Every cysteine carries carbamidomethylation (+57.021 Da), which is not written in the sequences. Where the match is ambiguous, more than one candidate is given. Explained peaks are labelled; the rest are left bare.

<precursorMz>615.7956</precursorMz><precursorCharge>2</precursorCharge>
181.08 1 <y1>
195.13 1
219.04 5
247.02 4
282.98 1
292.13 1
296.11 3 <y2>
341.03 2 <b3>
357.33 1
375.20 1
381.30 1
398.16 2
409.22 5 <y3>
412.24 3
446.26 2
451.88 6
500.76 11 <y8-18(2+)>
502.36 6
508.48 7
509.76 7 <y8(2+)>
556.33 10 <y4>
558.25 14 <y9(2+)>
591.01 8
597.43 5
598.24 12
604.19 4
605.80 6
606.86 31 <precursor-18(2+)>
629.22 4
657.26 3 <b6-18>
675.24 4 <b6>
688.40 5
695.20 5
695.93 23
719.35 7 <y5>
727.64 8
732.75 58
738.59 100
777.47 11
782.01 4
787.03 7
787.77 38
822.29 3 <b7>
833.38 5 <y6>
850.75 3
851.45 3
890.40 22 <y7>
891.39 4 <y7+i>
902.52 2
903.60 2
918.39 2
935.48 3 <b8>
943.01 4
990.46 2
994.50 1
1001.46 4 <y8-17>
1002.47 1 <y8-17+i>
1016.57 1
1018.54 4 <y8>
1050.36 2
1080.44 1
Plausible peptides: {"DPQGNYFIDR(+6)": 0.99}
Chemical formula: C48[13C]6H77N15O18
Calculated mass: 1229.5772 Da
Error: -0.5 ppm
Explained intensity: 28%
Backbone bonds with an ion: 9 of 9
Protein's organism: Homo sapiens
Neutral mass: 1229.577 Da

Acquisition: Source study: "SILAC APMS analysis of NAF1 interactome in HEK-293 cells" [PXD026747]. Organism: Homo sapiens. Experimental condition: strain: Flp-In T-REx 293; material: cells; time: 3 h induction. Peptides were generated by digestion with trypsin. Spectrometer: LTQ Orbitrap Elite. Expect fragment mass errors of up to 0.5 m/z.